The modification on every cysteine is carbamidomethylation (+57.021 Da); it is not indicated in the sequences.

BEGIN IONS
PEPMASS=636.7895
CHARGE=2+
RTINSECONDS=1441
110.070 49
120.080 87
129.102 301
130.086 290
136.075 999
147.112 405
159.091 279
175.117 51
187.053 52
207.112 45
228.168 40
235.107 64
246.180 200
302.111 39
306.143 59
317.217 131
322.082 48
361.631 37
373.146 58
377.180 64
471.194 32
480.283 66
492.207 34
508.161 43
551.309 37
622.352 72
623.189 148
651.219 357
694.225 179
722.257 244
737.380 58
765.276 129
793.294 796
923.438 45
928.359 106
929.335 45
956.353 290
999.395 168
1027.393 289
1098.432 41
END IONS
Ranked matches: no confident match
Precursor neutral mass: 1271.564 Da

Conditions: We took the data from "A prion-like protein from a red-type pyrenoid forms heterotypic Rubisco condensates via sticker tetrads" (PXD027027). Sampled organism(s): Phaeodactylum tricornutum CCAP 1055/1. Co-immunoprecipitation of Rubisco from the diatom Phaeodactylum tricornutum was used to identify Rubisco-interacting proteins that could scaffold the pyrenoid, leading to the linker protein PYCO1. Pull-downs with an anti-Rubisco large subunit antibody were done with or without prior in vivo crosslinking with DSP to capture transient interactions. The sample: strain: CCAP 1055/1; material: cells, soluble lysate fraction; extract: anti-Rubisco co-immunoprecipitation; treatment: DSP crosslinking. Protease for the digest: trypsin. Fragmentation: HCD; instrument: Q Exactive.